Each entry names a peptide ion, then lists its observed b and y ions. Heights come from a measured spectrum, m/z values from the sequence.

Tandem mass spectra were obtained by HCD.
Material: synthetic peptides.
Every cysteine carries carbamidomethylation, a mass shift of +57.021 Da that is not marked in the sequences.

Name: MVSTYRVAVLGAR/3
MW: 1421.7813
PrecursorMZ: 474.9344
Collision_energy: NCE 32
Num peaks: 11
175.1190 6 y1
231.1162 5 b2
303.1775 2 y3
416.2616 3 y4
502.8036 3 y9++
515.3300 3 y5
553.3275 6 y10++
586.3671 5 y6
596.8435 100 y11++
646.3777 31 y12++
685.4355 5 y7

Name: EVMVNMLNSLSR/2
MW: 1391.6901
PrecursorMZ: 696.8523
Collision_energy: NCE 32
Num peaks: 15
175.1190 11 y1
229.1183 61 b2
262.1510 10 y2
360.1588 26 b3
375.2350 4 y3
459.2272 3 b4
462.2671 11 y4
573.2701 2 b5
576.3100 31 y5
689.3940 41 y6
704.3106 2 b6
820.4346 31 y7
934.4775 100 y8
1033.5459 40 y9
1164.5864 34 y10

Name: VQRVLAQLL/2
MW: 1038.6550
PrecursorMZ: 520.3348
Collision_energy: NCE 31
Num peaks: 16
132.1019 14 y1
228.1343 3 b2
242.1555 3 b4++
245.1860 28 y2
298.6976 3 b5++
334.2161 6 b6++
373.2445 2 y3
398.2454 26 b7++
454.7874 6 b8++
483.3038 5 b4
596.3879 17 b5
667.4250 25 b6
795.4835 100 b7
812.5353 4 y7
908.5676 16 b8
940.5938 1 y8

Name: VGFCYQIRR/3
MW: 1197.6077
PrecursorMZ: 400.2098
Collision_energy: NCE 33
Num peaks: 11
157.0972 5 b2
175.1190 26 y1
286.6850 1 y4++
331.2201 1 y2
368.2166 9 y5++
444.3041 2 y3
448.2320 27 y6++
521.7662 22 y7++
550.2769 100 y8++
735.4260 3 y5
895.4567 2 y6

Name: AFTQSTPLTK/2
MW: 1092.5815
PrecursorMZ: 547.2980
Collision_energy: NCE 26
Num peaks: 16
147.1128 10 y1
219.1128 68 b2
248.1605 13 y2
320.1605 23 b3
361.2445 2 y3
387.7214 8 y7++
438.2453 87 y8++
448.2191 3 b4
458.2973 40 y4
511.7795 14 y9++
535.2511 4 b5
559.3450 22 y5
636.2988 2 b6
646.3770 100 y6
774.4356 47 y7
875.4833 99 y8

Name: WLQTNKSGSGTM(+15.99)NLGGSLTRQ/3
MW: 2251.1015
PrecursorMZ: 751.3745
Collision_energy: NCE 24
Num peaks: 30
147.0764 7 y1
300.1707 16 b2
303.1775 3 y2
404.2252 9 y3
428.2292 7 b3
517.3093 6 y4
529.2769 1 b4
546.7770 1 y10++
597.3008 1 y11++
604.3413 6 y5
643.3198 3 b5
654.3061 4 b12++
661.3628 16 y6
697.8383 1 y14++
711.3275 15 b13++
718.3842 100 y7
741.3543 3 y15++
767.8696 18 b14++
796.3803 3 b15++
805.4017 4 y16++
831.4683 12 y8
858.4468 1 b7
862.4232 6 y17++
912.9471 18 y18++
945.5112 13 y9
976.9764 30 y19++
1002.5003 3 b9
1033.5184 7 y20++
1092.5466 1 y10
1160.5695 3 b11

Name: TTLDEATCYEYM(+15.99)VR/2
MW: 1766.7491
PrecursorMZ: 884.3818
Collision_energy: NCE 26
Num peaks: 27
175.1190 8 y1
203.1026 26 b2
274.1874 10 y2
316.1867 4 b3
421.2228 15 y3
431.2137 26 b4
560.2562 14 b5
569.2388 4 y8++
584.2861 31 y4
604.7574 1 y9++
631.2933 12 b6
669.2787 1 y10++
713.3287 31 y5
726.7921 1 y11++
732.3410 6 b7
783.3342 13 y12++
833.8580 2 y13++
876.3920 46 y6
892.3717 4 b8
1036.4226 69 y7
1055.4351 3 b9
1137.4703 100 y8
1184.4775 3 b10
1208.5074 57 y9
1337.5500 19 y10
1452.5770 25 y11
1565.6610 5 y12

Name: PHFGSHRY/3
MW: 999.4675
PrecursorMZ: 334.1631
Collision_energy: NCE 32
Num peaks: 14
182.0812 5 y1
235.1190 42 b2
238.1242 24 y3++
281.6403 10 y4++
310.1510 10 y5++
338.1823 28 y2
382.1874 3 b3
383.6852 9 y6++
439.2088 4 b4
452.2146 8 y7++
475.2412 26 y3
562.2732 20 y4
619.2947 100 y5
766.3631 69 y6